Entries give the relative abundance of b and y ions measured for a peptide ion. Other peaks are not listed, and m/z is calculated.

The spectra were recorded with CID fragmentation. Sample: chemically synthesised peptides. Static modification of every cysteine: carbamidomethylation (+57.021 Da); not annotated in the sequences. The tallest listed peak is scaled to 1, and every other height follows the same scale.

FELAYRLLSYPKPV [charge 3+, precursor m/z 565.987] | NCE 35
(710.422 1.00) <y12++>
(653.880 0.30) <y11++>
(547.306 0.21) <b9++>
(277.118 0.18) <b2>
(503.790 0.14) <b8++>
(690.382 0.14) <y6>
(618.361 0.13) <y10++>
(741.411 0.11) <b12++>
(774.943 0.08) <y13++>
(789.938 0.08) <b13++>
(440.287 0.07) <y4>
(390.202 0.05) <b3>
(215.139 0.04) <y2>
(536.829 0.04) <y9++>
(603.350 0.04) <y5>
(628.837 0.04) <b10++>
(780.404 0.04) <b6>
(916.550 0.04) <y8>
(461.239 0.03) <b4>
(677.364 0.03) <b11++>
(390.706 0.02) <b6++>
(402.237 0.02) <y7++>
(447.248 0.02) <b7++>
(803.466 0.02) <y7>
(893.488 0.02) <b7>
(345.695 0.01) <y6++>

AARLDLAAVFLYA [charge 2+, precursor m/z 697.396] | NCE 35
(652.872 1.00) <b12++>
(571.340 0.64) <b11++>
(881.520 0.38) <b9>
(1141.673 0.30) <b11>
(514.798 0.25) <b10++>
(513.271 0.18) <y4>
(1028.589 0.17) <b10>
(253.118 0.11) <y2>
(782.452 0.08) <b8>
(640.378 0.07) <b6>
(366.202 0.04) <y3>
(612.339 0.04) <y5>
(711.415 0.04) <b7>
(441.264 0.03) <b9++>
(626.358 0.02) <y11++>
(683.376 0.02) <y6>
(527.294 0.01) <b5>
(754.413 0.01) <y7>

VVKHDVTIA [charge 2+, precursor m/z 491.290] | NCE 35
(446.766 1.00) <b8++>
(678.393 0.34) <b6>
(779.441 0.23) <b7>
(783.436 0.21) <y7>
(390.224 0.17) <b7++>
(579.325 0.15) <b5>
(441.756 0.14) <y8++>
(392.222 0.09) <y7++>
(203.139 0.08) <y2>
(464.298 0.08) <b4>
(199.144 0.07) <b2>
(655.341 0.06) <y6>
(403.255 0.05) <y4>
(304.187 0.04) <y3>
(339.700 0.04) <b6++>

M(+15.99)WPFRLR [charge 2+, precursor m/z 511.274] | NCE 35
(344.716 1.00) <y5++>
(688.425 1.00) <y5>
(431.175 0.65) <b3>
(437.756 0.57) <y6++>
(175.119 0.52) <y1>
(424.218 0.35) <b6++>
(847.428 0.35) <b6>
(334.122 0.30) <b2>
(444.304 0.30) <y3>
(591.373 0.26) <y4>
(874.505 0.26) <y6>
(288.203 0.22) <y2>
(734.344 0.22) <b5>
(367.676 0.13) <b5++>
(578.243 0.09) <b4>

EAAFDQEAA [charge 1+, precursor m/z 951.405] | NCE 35
(862.358 1.00) <b8>
(791.321 0.33) <b7>
(662.278 0.12) <b6>
(751.326 0.08) <y7>
(680.289 0.07) <y6>
(533.220 0.04) <y5>
(418.193 0.02) <y4>
(534.219 0.02) <b5>

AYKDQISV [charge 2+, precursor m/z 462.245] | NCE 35
(403.706 1.00) <b7++>
(719.372 0.64) <b6>
(205.118 0.54) <y2>
(689.383 0.53) <y6>
(806.404 0.24) <b7>
(235.108 0.14) <b2>
(561.288 0.11) <y5>
(606.288 0.10) <b5>
(360.190 0.09) <b6++>
(363.203 0.07) <b3>
(318.202 0.06) <y3>
(345.195 0.05) <y6++>
(426.727 0.05) <y7++>
(446.261 0.05) <y4>
(478.230 0.02) <b4>
(852.446 0.02) <y7>